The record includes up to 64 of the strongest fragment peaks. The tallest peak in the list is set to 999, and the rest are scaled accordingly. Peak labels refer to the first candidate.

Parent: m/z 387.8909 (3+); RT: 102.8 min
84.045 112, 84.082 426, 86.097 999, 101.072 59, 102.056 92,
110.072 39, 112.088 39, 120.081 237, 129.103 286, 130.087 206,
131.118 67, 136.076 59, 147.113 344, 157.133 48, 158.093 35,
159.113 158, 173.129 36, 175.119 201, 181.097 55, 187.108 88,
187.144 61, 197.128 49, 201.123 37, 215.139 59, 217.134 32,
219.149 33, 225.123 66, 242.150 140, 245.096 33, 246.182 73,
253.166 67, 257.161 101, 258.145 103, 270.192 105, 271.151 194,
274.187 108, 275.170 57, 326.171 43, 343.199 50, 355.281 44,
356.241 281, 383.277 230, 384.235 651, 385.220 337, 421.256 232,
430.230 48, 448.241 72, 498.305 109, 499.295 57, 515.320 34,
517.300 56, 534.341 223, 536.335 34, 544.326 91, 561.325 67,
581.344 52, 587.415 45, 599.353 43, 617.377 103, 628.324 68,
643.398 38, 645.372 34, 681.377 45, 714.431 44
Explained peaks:
175.119  y1 +R
274.187  y2 +V
421.256  y3 +F
534.341  y4 +L
681.377  y5 +M[Oxidation]
271.151  b2 +RN
384.235  b3 +I
628.324  b5 +PM[Oxidation]
158.093  y1-NH3
257.161  y2-NH3
617.377  y5-CH4SO
714.431  y6-CH4SO
356.241  a3
245.096  int(PM[Oxidation])
86.097  immonium L/I
112.088  immonium R-NH3
120.081  immonium F
Plausible peptides:
  RNIPM[Oxidation]LFVR: high, 99%
Mods: oxidation on M5; Theoretical neutral mass: 1160.6488 Da; Organism: Homo sapiens; Measured neutral mass: 1160.651 Da; Order taken from the database: R1-N2

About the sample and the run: Taxonomy: Homo sapiens. Sample details: material: cell line; strain: OVCAR3. The digesting enzyme was trypsin. Method used for fragmentation: HCD.